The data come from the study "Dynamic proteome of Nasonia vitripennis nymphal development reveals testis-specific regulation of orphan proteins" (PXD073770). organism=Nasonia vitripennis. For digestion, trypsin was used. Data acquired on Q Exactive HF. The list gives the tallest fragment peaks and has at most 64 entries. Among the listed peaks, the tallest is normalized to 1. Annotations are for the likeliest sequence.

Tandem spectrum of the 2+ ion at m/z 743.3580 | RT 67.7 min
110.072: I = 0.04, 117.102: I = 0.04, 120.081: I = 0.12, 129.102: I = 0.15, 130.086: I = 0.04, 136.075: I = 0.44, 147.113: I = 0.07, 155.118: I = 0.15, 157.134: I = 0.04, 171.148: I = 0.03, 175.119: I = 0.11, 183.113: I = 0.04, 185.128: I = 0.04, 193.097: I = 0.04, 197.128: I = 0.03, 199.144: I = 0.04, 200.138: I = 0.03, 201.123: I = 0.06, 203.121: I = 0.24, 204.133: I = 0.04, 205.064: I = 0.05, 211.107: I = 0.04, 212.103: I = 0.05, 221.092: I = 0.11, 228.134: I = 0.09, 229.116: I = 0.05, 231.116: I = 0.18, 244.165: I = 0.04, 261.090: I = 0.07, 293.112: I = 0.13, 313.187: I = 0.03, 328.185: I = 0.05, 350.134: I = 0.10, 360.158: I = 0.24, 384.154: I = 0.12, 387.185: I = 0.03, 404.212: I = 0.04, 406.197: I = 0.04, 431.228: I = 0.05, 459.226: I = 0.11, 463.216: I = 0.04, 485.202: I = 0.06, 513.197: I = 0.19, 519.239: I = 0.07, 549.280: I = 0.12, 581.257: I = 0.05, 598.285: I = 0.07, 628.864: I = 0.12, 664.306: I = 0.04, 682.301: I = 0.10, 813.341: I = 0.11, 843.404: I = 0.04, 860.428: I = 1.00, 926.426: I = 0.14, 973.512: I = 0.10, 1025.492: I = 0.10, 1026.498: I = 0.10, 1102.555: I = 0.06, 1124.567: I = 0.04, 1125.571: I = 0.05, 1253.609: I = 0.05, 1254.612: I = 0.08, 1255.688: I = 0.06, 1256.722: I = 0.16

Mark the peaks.
y(1) +R 175.119
y(4) +TLC[Carbamidomethyl] 549.280
y(5) +D 664.306
y(7) +PV 860.428
y(8) +I 973.512
y(9) +E 1102.555
b(2) +YG 221.092
b(3) +Y 384.154
b(4) +E 513.197
y(7)-17 843.404
a(2) 193.097
a(4) 485.202
GYE internal 350.134
YEI internal 406.197
GYEI internal 463.216
Imm-Y 136.075

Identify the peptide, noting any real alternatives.
1) YGYEIPVDTLC[Carbamidomethyl]R (99%)
Probably mixed in: VMEVVIMYDQEK, charge 2, m/z 742.37; its peaks: y(1) 147.113, b(2) 231.116, b(3) 360.158, y(3) 404.212, b(4) 459.226, y(4) 519.239, y(5) 682.301, y(6) 813.341, y(7) 926.426, y(8) 1025.492, y(9) 1124.567, y(10) 1253.609